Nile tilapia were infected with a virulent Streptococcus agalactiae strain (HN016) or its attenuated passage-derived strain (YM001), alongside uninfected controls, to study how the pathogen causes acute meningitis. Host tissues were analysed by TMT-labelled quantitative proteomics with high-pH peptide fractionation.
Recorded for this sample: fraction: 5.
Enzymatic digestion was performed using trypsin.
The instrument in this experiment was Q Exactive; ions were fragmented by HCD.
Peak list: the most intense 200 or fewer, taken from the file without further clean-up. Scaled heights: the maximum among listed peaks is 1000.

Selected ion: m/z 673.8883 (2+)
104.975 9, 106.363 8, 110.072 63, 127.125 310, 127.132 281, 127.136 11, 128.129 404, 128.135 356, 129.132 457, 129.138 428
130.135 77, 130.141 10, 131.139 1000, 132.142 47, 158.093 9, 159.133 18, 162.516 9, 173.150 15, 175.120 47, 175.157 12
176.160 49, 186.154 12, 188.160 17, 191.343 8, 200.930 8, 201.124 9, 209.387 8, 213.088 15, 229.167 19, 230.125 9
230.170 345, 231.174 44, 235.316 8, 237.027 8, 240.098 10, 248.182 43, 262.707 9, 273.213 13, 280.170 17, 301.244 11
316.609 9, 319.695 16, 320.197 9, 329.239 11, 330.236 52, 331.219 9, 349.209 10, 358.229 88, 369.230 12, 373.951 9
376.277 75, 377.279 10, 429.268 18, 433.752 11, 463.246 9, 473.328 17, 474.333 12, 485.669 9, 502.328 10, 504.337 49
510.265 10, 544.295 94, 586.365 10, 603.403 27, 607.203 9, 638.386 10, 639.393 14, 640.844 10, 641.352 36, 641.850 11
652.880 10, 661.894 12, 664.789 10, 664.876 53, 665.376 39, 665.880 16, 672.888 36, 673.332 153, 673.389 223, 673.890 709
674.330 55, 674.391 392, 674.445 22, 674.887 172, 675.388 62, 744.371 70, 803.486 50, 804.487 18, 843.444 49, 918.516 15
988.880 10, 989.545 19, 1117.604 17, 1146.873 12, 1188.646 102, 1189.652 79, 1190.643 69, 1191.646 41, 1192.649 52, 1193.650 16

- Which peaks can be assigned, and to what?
  376.277 y1, 504.337 y2, 603.403 y3, 803.486 y5, 918.516 y6, 989.545 y7, 358.229 b1, 429.268 b2, 544.295 b3, 744.371 b5, 843.444 b6, 330.236 a1, 673.890 precursor++, 230.170 cleaved tag, 127.125 tag reporter, 127.132 tag reporter, 127.136 tag reporter, 128.129 tag reporter, 128.135 tag reporter, 129.132 tag reporter, 129.138 tag reporter, 130.135 tag reporter, 130.141 tag reporter, 131.139 tag reporter, 132.142 tag reporter isotope, 231.174 cleaved tag isotope, 377.279 y1 isotope, 674.391 precursor++ isotope, 674.887 precursor++ 2nd isotope, 675.388 precursor++ 3rd isotope, 804.487 y5 isotope

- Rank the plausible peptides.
  [TMT6plex]-QADEAVQK[TMT6plex]
Assignment confidence: confident

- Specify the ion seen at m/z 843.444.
  m/z 843.444 corresponds to b6, i.e. the first 6 residues (QADEAV), charge 1+.